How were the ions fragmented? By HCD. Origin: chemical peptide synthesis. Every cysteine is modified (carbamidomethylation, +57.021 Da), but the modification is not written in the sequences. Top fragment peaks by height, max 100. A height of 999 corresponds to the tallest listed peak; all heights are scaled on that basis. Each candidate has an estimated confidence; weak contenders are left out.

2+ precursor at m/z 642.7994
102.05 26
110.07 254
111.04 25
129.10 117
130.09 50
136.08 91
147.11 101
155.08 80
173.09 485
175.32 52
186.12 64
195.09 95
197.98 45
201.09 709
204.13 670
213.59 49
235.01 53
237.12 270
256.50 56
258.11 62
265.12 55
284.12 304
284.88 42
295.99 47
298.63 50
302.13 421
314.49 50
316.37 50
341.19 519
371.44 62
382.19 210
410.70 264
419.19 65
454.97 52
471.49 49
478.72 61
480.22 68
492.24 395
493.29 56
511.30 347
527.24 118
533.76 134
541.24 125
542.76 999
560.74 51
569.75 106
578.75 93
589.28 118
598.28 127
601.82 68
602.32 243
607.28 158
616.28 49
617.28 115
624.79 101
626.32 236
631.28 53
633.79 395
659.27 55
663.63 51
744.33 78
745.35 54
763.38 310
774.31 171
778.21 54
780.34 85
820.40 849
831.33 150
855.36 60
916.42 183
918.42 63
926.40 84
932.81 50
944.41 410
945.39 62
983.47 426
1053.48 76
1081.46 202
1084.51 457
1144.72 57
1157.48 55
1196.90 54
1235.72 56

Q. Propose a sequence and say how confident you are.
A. AETYGHDGIHGK - 99%

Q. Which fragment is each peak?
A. {"102.05": "immonium E", "110.07": "immonium H", "129.10": "y1-H2O", "130.09": "y1-NH3", "136.08": "immonium Y", "147.11": "y1", "173.09": "a2", "186.12": "y2-H2O", "195.09": "internal GH", "201.09": "b2", "204.13": "y2", "237.12": "internal TY-CO", "265.12": "internal TY", "284.12": "b3-H2O", "302.13": "b3", "341.19": "y3", "382.19": "y7++", "410.70": "y8++", "492.24": "y9++", "511.30": "y5", "533.76": "y10-H2O++", "541.24": "b10++", "542.76": "y10++", "560.74": "b11-H2O++", "569.75": "b11++", "598.28": "y11-H2O++", "607.28": "y11++", "626.32": "y6", "631.28": "a6", "633.79": "p-H2O++", "659.27": "b6", "763.38": "y7", "774.31": "b7", "820.40": "y8", "831.33": "b8", "916.42": "a9", "926.40": "b9-H2O", "944.41": "b9", "983.47": "y9", "1081.46": "b10", "1084.51": "y10"}

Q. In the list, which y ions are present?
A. y1, y2, y3, y5, y6, y7, y8, y9, y10 and y11.

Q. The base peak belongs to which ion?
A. mz=542.76; ion=y10++; description=the last 10 residues (TYGHDGIHGK), charge 2+